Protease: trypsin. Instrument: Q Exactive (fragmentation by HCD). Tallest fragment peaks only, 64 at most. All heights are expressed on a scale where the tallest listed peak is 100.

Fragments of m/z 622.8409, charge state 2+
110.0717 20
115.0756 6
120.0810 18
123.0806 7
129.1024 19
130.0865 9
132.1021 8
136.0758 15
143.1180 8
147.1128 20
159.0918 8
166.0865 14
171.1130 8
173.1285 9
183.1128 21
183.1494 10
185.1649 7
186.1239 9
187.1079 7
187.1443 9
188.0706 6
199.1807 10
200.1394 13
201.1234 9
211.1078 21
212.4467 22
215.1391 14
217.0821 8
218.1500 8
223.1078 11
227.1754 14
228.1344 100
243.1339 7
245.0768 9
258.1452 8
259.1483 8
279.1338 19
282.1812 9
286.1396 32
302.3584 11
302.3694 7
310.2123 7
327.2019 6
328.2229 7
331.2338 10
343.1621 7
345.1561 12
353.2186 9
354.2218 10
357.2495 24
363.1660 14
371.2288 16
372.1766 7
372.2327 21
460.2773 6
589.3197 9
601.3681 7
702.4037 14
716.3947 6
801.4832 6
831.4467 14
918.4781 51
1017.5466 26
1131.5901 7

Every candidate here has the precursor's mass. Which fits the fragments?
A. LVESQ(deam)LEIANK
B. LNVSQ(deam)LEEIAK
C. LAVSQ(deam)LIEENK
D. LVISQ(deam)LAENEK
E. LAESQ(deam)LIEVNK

Answer B: LNVSQ(deam)LEEIAK.

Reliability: 99%
Peaks accounted for:
| m/z | ion |
|---|---|
| 228.1344 | b2 |
| 918.4781 | y8 |
| 1017.5466 | y9 |
| 211.1078 | b2-NH3 |
| 147.1128 | y1 |
| 129.1024 | y1-H2O |
| 702.4037 | y6 |
| 831.4467 | y7 |
| 200.1394 | a2 |
| 331.2338 | y3 |
| 130.0865 | y1-NH3 |
| 589.3197 | y5 |
| 201.1234 | y2-NH3 |
| 218.1500 | y2 |
| 1131.5901 | y10 |
| 372.1766 | int Q(deam)LE |
| 460.2773 | y4 |
| 327.2019 | b3 |